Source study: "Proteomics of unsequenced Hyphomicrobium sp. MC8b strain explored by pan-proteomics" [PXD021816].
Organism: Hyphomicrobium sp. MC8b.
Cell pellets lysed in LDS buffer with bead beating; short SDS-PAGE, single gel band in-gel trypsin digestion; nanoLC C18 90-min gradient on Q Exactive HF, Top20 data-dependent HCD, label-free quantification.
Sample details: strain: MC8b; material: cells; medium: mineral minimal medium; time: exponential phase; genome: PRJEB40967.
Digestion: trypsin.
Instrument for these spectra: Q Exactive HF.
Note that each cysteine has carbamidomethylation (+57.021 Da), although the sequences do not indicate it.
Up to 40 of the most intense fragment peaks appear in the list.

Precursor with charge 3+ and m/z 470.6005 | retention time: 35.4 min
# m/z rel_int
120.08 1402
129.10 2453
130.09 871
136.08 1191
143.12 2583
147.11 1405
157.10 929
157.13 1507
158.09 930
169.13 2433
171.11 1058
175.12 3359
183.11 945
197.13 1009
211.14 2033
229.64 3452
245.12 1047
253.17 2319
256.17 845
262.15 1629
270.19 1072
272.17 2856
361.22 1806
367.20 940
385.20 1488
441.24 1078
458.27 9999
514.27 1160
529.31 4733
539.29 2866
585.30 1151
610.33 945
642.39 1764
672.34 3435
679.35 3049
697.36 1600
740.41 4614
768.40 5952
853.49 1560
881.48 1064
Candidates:
#1 IRPGDASALAPVSR - very high
PTMs: none | Formula: C60H104N20O19 | Error: +0.7 ppm | Source protein: MotA/TolQ/ExbB proton channel family protein (SAMN04488557_0841, A0A1I7MZH6) | Location: 4-17 | Order not shown by the fragments: I1-R2, P3-D5
Assignments: 458.27: y4 | 768.40: b8 | 529.31: y5 | 740.41: a8 | 229.64: y4²⁺ | 175.12: y1 | 679.35: b7-H2O | 539.29: b5 | 169.13: int(PV-CO) | 253.17: b2-NH3 | 361.22: y3 | 642.39: y6 | 262.15: y2 | 697.36: b7 | 853.49: y9-H2O | 441.24: b9²⁺ | 270.19: b2 | 881.48: b9 | 245.12: y2-NH3 | 197.13: int(PV) | 610.33: b6 | 158.09: y1-NH3 | 256.17: int(ALA)